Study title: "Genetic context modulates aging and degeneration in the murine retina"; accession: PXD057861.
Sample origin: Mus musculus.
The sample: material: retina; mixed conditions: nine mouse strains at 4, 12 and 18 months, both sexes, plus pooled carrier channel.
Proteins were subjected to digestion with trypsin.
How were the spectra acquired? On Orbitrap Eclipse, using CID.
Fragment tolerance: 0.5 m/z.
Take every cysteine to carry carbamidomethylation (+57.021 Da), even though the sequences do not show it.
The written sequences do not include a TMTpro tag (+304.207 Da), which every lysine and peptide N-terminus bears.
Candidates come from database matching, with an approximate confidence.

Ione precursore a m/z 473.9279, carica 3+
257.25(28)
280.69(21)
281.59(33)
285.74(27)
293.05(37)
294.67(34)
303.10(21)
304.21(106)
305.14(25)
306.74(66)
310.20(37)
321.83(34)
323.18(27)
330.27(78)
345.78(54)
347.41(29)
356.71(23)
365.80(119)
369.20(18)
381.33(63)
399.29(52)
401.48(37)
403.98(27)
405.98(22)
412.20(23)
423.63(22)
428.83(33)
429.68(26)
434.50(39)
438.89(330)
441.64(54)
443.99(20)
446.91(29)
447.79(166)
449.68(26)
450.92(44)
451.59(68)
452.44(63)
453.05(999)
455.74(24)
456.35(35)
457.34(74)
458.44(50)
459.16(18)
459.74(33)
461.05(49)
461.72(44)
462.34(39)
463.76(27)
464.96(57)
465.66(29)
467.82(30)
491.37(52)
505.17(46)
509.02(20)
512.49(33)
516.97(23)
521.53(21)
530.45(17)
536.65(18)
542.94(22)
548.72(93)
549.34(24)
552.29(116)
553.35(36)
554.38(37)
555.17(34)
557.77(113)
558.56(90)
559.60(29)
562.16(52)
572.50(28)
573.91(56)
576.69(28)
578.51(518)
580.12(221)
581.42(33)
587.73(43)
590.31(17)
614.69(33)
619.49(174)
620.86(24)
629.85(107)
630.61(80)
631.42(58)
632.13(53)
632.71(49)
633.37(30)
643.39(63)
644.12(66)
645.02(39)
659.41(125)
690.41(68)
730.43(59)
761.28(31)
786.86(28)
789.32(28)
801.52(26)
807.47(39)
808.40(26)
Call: VSPAAAGYHSR (90%)
Mods: only the fixed ones; Elemental formula: C56[13C]7H99N17[15N]2O18; Calculated mass: 1418.7591 Da; Precursor mass error: +1.9 ppm; Intensity explained: 14%; Backbone bonds with an ion: 6 of 10; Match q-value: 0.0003; Taxon: Mus musculus; Measured neutral mass: 1418.762 Da
Annotated peaks:
b5^2+: 365.80
y3: 399.29
b2: 491.37
b9^2+: 580.12
y5: 619.49
b4: 659.41
y6: 690.41
b5: 730.43
b6: 801.52